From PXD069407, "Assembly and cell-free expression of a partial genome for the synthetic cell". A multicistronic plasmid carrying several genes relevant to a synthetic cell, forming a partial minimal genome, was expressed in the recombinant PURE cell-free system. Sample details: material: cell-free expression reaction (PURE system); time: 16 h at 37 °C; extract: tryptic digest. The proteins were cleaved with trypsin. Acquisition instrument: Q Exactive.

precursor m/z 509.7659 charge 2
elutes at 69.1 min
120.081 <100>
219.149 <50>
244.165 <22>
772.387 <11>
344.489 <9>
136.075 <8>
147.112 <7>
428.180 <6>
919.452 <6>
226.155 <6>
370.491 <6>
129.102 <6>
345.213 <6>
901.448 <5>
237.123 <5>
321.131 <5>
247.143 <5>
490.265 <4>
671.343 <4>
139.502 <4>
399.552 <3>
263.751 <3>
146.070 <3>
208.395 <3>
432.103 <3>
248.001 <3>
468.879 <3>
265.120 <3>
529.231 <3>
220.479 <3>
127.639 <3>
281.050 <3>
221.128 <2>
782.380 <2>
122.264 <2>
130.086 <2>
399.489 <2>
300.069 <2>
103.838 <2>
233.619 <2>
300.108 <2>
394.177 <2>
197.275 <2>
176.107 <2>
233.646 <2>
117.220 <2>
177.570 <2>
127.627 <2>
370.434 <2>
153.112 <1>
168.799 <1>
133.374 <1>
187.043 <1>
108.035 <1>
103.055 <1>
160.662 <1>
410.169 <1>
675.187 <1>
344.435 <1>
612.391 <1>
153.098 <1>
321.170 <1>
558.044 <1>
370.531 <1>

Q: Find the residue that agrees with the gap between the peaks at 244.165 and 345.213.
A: The residue matching the gap of 101.048 is threonine (T), residue mass 101.048.

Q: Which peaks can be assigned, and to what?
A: 147.112 (y1), 244.165 (y2), 345.213 (y3), 671.343 (y5), 772.387 (y6), 919.452 (y7), 247.143 (b2), 129.102 (y1-H2O), 130.086 (y1-NH3), 226.155 (y2-H2O), 490.265 (y4-H2O), 901.448 (y7-H2O), 219.149 (a2), 237.123 (internal-TY-CO), 265.120 (internal-TY), 410.169 (internal-TYY-H2O), 428.180 (internal-TYY), 529.231 (internal-TYYT), 120.081 (F immonium), 136.075 (Y immonium)

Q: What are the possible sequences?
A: VFTYYTPK (0.99)